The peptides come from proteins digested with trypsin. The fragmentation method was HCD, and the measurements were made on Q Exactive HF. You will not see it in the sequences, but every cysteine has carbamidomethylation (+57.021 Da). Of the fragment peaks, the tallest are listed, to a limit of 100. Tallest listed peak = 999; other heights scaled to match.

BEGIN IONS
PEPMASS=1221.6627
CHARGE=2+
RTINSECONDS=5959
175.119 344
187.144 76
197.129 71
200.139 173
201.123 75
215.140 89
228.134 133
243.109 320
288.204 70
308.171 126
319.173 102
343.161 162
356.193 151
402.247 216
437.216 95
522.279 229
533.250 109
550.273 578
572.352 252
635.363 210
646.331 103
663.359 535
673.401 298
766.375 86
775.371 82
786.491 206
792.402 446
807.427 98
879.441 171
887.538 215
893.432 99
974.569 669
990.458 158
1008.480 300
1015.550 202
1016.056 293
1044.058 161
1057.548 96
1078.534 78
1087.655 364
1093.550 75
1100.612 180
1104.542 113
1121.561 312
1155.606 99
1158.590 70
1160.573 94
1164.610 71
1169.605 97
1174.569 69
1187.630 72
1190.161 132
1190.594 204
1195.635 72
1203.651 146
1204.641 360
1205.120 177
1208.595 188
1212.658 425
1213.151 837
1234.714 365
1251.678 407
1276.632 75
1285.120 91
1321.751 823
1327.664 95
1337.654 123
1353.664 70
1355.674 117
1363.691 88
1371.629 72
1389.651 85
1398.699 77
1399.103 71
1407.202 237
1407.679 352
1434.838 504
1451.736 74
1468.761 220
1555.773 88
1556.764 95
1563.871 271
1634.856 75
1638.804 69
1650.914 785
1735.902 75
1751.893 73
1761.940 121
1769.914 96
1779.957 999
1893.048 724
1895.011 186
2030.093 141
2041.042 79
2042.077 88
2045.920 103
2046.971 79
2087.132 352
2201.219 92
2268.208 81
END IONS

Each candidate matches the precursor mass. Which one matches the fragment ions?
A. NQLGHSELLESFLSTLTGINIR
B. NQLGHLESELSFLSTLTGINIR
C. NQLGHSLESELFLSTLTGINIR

Option B.

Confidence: 99%
Fragment matches: 175.119 y1 +R; 288.204 y2 +I; 402.247 y3 +N; 572.352 y5 +GI; 673.401 y6 +T; 786.491 y7 +L; 887.538 y8 +T; 974.569 y9 +S; 1087.655 y10 +L; 1234.714 y11 +F; 1321.751 y12 +S; 1434.838 y13 +L; 1563.871 y14 +E; 1650.914 y15 +S; 1779.957 y16 +E; 1893.048 y17 +L; 2030.093 y18 +H; 1015.550 y18^2; 2087.132 y19 +G; 1044.058 y19^2; 1100.612 y20^2 +L; 243.109 b2 +NQ; 356.193 b3 +L; 550.273 b5 +GH; 663.359 b6 +L; 792.402 b7 +E; 879.441 b8 +S; 1008.480 b9 +E; 1121.561 b10 +L; 1208.595 b11 +S; 1355.674 b12 +F; 1468.761 b13 +L; 1555.773 b14 +S; 1769.914 b16 +TL; 2041.042 b19 +TGI; 2268.208 b21 +NI; 1761.940 y16-H2O; 533.250 b5-NH3; 646.331 b6-NH3; 775.371 b7-NH3; 990.458 b9-H2O; 1104.542 b10-NH3; 1190.594 b11-H2O; 1337.654 b12-H2O; 1451.736 b13-NH3; 1638.804 b15-H2O; 1751.893 b16-H2O; 522.279 a5; 635.363 a6; 1327.664 a12; 1212.658 precursor-H2O^2; 1213.151 precursor-NH3^2; 187.144 int. TL-CO; 197.129 int. TL-H2O; 200.139 int. IN-CO; 201.123 int. LS; 215.140 int. TL; 228.134 int. IN; 308.171 int. LGH; 437.216 int. GHLE; 1016.056 y18^2 13C; 1556.764 b14 13C